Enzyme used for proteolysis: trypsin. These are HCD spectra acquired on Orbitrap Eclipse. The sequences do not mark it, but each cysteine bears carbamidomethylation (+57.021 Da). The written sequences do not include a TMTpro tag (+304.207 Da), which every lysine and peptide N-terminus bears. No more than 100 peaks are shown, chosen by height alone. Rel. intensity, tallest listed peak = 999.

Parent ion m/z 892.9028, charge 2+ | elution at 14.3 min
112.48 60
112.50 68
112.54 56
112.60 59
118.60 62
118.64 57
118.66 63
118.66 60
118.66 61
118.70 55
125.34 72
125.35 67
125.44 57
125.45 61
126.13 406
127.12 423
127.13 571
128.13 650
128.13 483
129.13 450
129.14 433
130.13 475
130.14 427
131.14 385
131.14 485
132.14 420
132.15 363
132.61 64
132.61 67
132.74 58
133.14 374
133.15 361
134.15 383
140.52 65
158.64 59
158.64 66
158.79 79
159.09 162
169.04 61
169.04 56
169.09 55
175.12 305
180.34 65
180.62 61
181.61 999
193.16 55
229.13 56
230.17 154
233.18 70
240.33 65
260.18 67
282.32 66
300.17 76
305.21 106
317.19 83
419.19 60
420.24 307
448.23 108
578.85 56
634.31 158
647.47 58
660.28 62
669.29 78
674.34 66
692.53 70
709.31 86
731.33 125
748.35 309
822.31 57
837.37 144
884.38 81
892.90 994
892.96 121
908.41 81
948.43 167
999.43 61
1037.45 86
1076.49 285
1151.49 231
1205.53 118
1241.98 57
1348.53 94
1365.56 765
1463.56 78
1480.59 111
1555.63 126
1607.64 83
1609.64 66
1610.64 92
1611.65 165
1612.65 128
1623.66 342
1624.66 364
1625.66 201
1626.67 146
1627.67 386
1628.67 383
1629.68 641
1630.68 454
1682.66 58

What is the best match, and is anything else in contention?
DCEQAENWMAAR
Confidence: firm, 99%
Close rivals: none

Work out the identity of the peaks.
tag reporter: 126.13
tag reporter: 127.12
tag reporter: 127.13
tag reporter: 128.13
tag reporter: 128.13
tag reporter: 129.13
tag reporter: 129.14
tag reporter: 130.13
tag reporter: 130.14
tag reporter: 131.14
tag reporter: 131.14
tag reporter: 132.14
tag reporter: 132.15
tag reporter: 133.14
tag reporter: 133.15
tag reporter: 134.15
imm(W): 159.09
y1+: 175.12
y2-NH3+: 229.13
y3-NH3+: 300.17
intact tag: 305.21
y3+: 317.19
b1+: 420.24
y4+: 448.23
y5+: 634.31
b3+: 709.31
y6-NH3+: 731.33
y6+: 748.35
b4+: 837.37
precursor-NH3++: 884.38
precursor++: 892.90
b5+: 908.41
y8+: 948.43
b6+: 1037.45
y9+: 1076.49
b7+: 1151.49
y10+: 1205.53
y11-NH3+: 1348.53
y11+: 1365.56